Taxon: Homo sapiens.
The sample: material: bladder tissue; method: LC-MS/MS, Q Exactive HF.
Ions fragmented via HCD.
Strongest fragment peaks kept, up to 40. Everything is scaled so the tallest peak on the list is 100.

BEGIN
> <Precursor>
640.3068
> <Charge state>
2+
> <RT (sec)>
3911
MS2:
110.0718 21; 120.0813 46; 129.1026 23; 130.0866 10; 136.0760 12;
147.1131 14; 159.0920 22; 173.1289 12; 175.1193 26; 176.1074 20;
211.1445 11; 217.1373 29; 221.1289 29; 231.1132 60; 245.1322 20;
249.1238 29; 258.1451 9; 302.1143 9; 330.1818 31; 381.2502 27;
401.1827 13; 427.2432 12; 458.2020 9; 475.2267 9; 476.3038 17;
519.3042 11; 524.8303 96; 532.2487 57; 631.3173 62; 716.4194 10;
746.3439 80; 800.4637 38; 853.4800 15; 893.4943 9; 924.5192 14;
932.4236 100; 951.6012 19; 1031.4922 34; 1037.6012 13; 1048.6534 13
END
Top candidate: FTVWDVGGQDR (99%)
Elemental formula: C57H82N16O18 | Explained intensity: 56% | Backbone bonds with an ion: 7 of 10 | Protein match: ADP-ribosylation factor 4 (ARF4, P18085) | Location: 63-73 | Species: Homo sapiens | Order taken from the database: F1-T2, G8-D10
Peaks accounted for:
mz,ion
175.1193,y1
475.2267,y4
532.2487,y5
631.3173,y6
746.3439,y7
932.4236,y8
1031.4922,y9
249.1238,b2
401.1827,y3-NH3
458.2020,y4-NH3
231.1132,b2-H2O
330.1818,b3-H2O
221.1289,a2
302.1143,internal-WD
120.0813,imm(F)
159.0920,imm(W)